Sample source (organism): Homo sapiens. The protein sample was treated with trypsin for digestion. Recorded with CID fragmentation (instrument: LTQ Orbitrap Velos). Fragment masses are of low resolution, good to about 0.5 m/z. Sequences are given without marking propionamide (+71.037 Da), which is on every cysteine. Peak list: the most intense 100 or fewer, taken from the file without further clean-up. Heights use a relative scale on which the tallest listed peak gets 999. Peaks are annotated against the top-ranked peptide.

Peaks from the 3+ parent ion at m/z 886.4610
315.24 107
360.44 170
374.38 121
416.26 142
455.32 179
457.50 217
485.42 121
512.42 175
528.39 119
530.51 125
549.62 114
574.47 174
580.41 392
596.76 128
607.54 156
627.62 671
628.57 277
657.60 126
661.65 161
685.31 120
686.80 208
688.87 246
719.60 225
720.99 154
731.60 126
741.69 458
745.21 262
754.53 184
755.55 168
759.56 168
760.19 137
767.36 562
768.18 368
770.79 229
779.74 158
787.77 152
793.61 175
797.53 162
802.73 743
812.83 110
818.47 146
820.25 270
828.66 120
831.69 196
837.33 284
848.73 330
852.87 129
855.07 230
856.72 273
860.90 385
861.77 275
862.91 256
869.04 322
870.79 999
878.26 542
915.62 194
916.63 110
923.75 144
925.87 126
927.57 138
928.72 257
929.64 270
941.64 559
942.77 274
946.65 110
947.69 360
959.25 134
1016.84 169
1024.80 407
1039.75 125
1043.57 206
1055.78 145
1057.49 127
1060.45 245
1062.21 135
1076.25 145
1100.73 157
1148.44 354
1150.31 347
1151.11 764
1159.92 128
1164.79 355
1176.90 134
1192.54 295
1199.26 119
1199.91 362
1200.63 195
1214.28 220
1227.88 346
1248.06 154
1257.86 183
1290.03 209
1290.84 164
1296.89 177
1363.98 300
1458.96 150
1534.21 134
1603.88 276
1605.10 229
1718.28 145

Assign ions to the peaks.
ion	m/z
y3	360.44
y5-18	512.42
y5	530.51
b5	574.47
y6	627.62
y6 M+1	628.57
b6	661.65
y13(2+)	685.31
y7 or y14(2+)	741.69
b14(2+)	767.36
b15(2+)	802.73
y16(2+)	856.72
y8	870.79
y9-18	923.75
b9-18	928.72
y9	941.64
y9 M+1	942.77
b9	946.65
b18(2+)	959.25
b11	1176.90
b23(2+)	1199.26
b12	1290.03
b12 M+1	1290.84
b15	1603.88

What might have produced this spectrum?
LYSPLSGEVTEINEALAENPGLVNK 0.99

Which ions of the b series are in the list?
b5, b6, b9, b11, b12, b14, b15, b18 and b23.